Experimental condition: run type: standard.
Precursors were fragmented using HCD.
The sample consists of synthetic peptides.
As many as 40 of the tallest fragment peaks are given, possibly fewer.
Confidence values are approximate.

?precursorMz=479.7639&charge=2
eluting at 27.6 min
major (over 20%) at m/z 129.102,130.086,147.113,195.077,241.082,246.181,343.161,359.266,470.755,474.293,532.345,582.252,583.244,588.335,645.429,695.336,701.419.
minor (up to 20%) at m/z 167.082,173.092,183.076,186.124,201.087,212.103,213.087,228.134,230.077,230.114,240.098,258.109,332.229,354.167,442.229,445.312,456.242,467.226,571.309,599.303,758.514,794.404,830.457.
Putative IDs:
- QEINDLVK, 99%
Modifications: none; Elemental formula: C41H71N11O15; Calculated monoisotopic mass: 957.5131 Da; Error: +0.1 ppm; Bonds covered: 7 of 7; Stretches of unproven order: none
Ion assignments: {"y(1)-H2O": 129.10, "y(1)-NH3": 130.09, "y(1)": 147.11, "int. IN": 228.13, "int. ND": 230.08, "a(2)": 230.11, "b(2)-H2O": 240.10, "b(2)-NH3": 241.08, "y(2)": 246.18, "b(2)": 258.11, "int. IND": 343.16, "b(3)-NH3": 354.17, "y(3)": 359.27, "int. NDLV": 442.23, "int. INDL": 456.24, "b(4)-H2O": 467.23, "precursor-H2O^2": 470.76, "y(4)": 474.29, "y(5)-NH3": 571.31, "b(5)-H2O": 582.25, "y(5)": 588.34, "b(6)-H2O": 695.34, "y(6)": 701.42, "b(7)-H2O": 794.40, "y(7)": 830.46}